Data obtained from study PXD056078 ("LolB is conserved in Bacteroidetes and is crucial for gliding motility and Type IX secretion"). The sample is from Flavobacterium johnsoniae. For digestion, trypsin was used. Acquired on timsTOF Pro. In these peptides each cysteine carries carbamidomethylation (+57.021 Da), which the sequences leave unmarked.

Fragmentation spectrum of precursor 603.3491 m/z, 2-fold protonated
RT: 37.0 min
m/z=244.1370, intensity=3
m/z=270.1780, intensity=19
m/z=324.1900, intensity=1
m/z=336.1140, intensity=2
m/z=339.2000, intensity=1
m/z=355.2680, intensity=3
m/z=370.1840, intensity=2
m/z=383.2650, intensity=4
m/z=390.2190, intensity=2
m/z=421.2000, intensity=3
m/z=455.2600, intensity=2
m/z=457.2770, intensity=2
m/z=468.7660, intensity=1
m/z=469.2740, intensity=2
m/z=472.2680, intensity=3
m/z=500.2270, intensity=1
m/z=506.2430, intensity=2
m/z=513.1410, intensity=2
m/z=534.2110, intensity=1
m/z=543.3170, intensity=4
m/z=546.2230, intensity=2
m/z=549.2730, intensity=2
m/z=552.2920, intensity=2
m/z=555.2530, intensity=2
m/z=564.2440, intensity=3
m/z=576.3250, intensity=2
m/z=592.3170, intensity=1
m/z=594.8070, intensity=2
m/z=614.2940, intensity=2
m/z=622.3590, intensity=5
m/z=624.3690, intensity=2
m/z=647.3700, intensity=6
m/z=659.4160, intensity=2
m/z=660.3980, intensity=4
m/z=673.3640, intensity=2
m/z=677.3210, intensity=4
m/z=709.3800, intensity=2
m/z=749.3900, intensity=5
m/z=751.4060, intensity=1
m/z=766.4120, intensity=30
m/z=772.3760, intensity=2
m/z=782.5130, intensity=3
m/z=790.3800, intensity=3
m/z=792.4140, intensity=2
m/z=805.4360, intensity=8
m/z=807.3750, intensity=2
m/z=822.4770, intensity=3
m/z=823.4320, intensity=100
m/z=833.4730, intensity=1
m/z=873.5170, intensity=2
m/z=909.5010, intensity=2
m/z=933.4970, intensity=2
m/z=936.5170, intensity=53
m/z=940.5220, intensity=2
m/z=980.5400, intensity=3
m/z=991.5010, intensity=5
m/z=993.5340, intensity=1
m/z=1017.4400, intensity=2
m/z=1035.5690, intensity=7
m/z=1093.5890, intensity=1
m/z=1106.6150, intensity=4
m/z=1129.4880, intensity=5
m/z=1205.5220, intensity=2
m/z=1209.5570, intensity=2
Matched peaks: y6 at 622.3590, y7 +S at 709.3800, y8 +G at 766.4120, y9 +G at 823.4320, y10 +L at 936.5170, y10++ at 468.7660, y11 +V at 1035.5690, y12 +A at 1106.6150, b3 +VAV at 270.1780, b4 +L at 383.2650, y8-NH3 at 749.3900, y9-H2O at 805.4360, a4 at 355.2680
Best match: VAVLGGSGSFAIK (confidence 99%)
PTMs: none; Monoisotopic mass: 1204.6816 Da; Precursor error: +1.7 ppm; Share of listed intensity explained: 67%; Bonds covered: 7 of 12